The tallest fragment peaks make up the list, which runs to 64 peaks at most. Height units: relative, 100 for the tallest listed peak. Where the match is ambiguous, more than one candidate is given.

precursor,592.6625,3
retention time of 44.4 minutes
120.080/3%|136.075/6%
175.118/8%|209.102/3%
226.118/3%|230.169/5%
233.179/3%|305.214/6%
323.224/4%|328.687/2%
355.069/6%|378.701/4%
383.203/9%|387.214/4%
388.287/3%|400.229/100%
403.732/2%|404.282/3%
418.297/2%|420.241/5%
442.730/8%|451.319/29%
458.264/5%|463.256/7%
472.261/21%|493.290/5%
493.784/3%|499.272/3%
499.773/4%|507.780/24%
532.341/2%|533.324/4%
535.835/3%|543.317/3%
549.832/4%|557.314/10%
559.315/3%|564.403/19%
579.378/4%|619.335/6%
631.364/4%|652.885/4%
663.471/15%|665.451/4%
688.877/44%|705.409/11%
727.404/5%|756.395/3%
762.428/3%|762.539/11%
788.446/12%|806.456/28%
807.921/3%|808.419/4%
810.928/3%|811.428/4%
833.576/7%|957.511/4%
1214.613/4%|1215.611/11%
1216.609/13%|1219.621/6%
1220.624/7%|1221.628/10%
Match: [TMTpro]-DRPALQLYDPGAR
P(correct): 0.99
Theoretical neutral mass: 1774.9651 Da | Mass error: +0.3 ppm | Intensity explained: 36% | Bonds covered: 6 of 12 | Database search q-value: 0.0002 | Protein's organism: Homo sapiens | Order not shown by the fragments: R2-Q6, P10-A12
Peaks accounted for:
120.080/3% ?|136.075/6% imm Y
175.118/8% y1|209.102/3% ?
226.118/3% internal-PGA|230.169/5% ?
233.179/3% ?|305.214/6% whole tag
323.224/4% ?|328.687/2% b3-NH3^2
355.069/6% ?|378.701/4% ?
383.203/9% y4-NH3|387.214/4% ?
388.287/3% ?|400.229/100% y4
403.732/2% ?|404.282/3% ?
418.297/2% ?|420.241/5% b1
442.730/8% ?|451.319/29% ?
458.264/5% ?|463.256/7% ?
472.261/21% ?|493.290/5% b6^2
493.784/3% ?|499.272/3% ?
499.773/4% ?|507.780/24% ?
532.341/2% ?|533.324/4% ?
535.835/3% ?|543.317/3% ?
549.832/4% b7^2|557.314/10% ?
559.315/3% b2-NH3|564.403/19% ?
579.378/4% ?|619.335/6% ?
631.364/4% b8^2|652.885/4% ?
663.471/15% ?|665.451/4% ?
688.877/44% b9^2|705.409/11% ?
727.404/5% b4-NH3|756.395/3% ?
762.428/3% ?|762.539/11% ?
788.446/12% ?|806.456/28% ?
807.921/3% ?|808.419/4% ?
810.928/3% ?|811.428/4% ?
833.576/7% ?|957.511/4% ?
1214.613/4% ?|1215.611/11% ?
1216.609/13% ?|1219.621/6% ?
1220.624/7% ?|1221.628/10% ?
Another precursor seems to contribute: [TMTpro]-GTEITHAVVIK[TMTpro], 3+, precursor 592.70. Ions: y1 451.319, y2 564.403, y3 663.471, b4 705.409, y4 762.539, b5 806.456, y5 833.576

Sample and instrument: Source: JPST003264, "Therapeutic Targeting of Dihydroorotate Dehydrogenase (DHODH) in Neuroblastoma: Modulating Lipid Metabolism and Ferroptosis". Sample from Homo sapiens. Recorded for this sample: strain: SK-N-BE(2)C; material: cells; medium: DMEM with 10% fetal bovine serum; mixed conditions: Regorafenib vs DMSO vehicle, DHODH shRNA knockdown vs LacZ control; fraction: fraction 7. The protease here was trypsin. The measurements used Orbitrap Fusion Lumos as the mass spectrometer and HCD for fragmentation.